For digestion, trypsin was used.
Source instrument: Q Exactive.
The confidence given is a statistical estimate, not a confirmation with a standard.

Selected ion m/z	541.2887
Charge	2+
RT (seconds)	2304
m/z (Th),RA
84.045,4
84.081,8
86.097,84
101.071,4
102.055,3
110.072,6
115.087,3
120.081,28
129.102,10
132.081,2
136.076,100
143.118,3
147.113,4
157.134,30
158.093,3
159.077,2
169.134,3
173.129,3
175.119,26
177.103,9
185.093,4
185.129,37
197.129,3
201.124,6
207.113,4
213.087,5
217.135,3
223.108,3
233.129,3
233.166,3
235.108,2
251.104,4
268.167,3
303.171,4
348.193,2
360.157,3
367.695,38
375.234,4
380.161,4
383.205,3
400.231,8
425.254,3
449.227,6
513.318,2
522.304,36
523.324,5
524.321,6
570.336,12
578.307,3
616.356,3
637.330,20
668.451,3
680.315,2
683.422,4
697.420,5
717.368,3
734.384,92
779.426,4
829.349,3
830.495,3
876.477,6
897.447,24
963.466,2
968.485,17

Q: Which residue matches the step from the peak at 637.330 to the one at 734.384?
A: Here the gap is 97.054, a match for proline (P) with its residue mass of 97.053.

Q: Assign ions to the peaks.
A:
86.097: L/I immonium
120.081: F immonium
136.076: Y immonium
157.134: a2
158.093: y1-NH3
173.129: int(TV-CO)
175.119: y1
185.093: int(PD-CO)
185.129: b2
201.124: int(TV)
207.113: int(AY-CO)
213.087: int(PD)
235.108: int(AY)
348.193: b3
360.157: int(PDF)
367.695: y6++
375.234: y3
449.227: y7++
522.304: y4
637.330: y5
734.384: y6
897.447: y7
968.485: y8

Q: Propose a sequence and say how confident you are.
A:
  IAYPDFTVR (99%)

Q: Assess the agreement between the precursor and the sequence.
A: By calculation the m/z is 541.2875, which means an error of +2.3 ppm.

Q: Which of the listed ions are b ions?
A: b2 and b3.